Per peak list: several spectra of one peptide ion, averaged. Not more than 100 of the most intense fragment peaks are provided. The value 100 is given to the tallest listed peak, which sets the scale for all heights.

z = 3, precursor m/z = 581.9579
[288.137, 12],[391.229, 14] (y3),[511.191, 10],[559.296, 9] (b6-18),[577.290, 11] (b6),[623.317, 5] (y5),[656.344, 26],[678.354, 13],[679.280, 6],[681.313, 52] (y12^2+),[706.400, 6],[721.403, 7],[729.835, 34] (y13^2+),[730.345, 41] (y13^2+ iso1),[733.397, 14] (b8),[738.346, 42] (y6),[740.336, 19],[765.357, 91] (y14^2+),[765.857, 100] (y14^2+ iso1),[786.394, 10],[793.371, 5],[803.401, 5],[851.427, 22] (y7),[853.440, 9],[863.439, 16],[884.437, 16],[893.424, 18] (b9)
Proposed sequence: TLAPHGGVC(cam)IDMTLMK (99%)
Calculated monoisotopic mass: 1742.8518 Da; Share of listed intensity explained: 74%; Cleavages seen: 9 of 15; Order not shown by the fragments: T1-L2, H5-G6, G7-V8, M12-T13, L14-K16

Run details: Origin (species): Zea mays. Fragmentation technique: CID.